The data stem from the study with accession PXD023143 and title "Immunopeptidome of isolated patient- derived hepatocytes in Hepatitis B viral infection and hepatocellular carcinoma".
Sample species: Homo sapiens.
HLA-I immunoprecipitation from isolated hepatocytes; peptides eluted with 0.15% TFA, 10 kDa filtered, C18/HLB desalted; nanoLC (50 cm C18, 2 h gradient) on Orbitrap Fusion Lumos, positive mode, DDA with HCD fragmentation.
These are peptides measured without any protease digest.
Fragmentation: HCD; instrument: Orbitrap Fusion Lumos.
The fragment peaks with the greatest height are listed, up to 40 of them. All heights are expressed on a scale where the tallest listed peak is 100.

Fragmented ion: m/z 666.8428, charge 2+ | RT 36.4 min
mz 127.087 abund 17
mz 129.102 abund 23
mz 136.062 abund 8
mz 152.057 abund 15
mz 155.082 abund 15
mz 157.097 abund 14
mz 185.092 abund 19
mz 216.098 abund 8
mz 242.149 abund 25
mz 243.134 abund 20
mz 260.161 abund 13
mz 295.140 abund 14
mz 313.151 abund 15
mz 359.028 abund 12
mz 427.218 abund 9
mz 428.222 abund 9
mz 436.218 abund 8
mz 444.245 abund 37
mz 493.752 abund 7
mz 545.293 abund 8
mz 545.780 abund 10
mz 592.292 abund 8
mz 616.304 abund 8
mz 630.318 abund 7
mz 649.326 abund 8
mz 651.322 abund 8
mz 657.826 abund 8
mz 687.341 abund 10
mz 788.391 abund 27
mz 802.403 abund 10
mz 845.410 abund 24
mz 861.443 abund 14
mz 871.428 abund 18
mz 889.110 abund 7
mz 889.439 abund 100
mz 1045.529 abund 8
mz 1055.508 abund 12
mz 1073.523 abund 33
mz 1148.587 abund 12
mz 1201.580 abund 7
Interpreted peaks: a(2) = 157.097 | b(2) = 185.092 | internal SQ = 216.098 | y(2)-H2O = 242.149 | y(2)-NH3 = 243.134 | y(2) = 260.161 | internal PSQ-H2O = 295.140 | internal PSQ = 313.151 | y(4)-NH3 = 427.218 | b(9)-H2O^2 = 436.218 | y(4) = 444.245 | b(10)^2 = 493.752 | y(5) = 545.293 | b(12)-H2O^2 = 592.292 | b(6) = 616.304 | b(7) = 687.341 | b(8) = 788.391 | a(9) = 861.443 | b(9)-H2O = 871.428 | b(9) = 889.439 | a(11) = 1045.529 | b(11)-H2O = 1055.508 | b(11) = 1073.523 | y(11) = 1148.587 | b(12) = 1201.580
Possible peptides:
  SPSTSRATTPSQL, secure, 99%
Modifications: none
Formula: C54H93N17O22
Intensity explained: 71%
Cleavages seen: 8 of 12
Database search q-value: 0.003
From protein: NHS-like protein 2 (NHSL2, Q5HYW2)
Residues: 678-690
Taxon: Homo sapiens
Residues the ladder does not order: S1-P2, S3-R6